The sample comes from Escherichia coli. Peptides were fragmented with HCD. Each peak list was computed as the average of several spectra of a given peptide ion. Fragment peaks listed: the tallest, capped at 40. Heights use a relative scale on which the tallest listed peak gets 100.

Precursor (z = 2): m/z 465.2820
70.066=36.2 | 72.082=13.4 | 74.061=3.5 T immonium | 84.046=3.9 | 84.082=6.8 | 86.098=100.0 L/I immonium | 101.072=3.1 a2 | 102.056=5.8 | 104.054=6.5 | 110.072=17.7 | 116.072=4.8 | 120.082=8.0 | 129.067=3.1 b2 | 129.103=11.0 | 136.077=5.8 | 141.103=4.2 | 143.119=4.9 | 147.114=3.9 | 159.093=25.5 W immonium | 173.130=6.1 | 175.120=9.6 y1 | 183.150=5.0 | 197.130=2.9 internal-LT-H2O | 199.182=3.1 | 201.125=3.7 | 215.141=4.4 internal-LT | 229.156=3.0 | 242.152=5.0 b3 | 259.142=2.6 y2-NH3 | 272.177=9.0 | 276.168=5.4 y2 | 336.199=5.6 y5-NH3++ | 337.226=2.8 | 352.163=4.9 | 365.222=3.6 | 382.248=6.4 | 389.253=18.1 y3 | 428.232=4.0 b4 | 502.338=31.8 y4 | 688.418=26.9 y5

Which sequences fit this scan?
AGLWILTR (firm)

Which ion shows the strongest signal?
m/z 86.098: L/I immonium, the immonium ion of leucine or isoleucine.

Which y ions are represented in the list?
y1, y2, y3, y4 and y5.

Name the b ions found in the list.
b2, b3 and b4.

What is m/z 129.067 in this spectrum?
It is b2 at m/z 129.067: the first 2 residues (AG), charge 1+.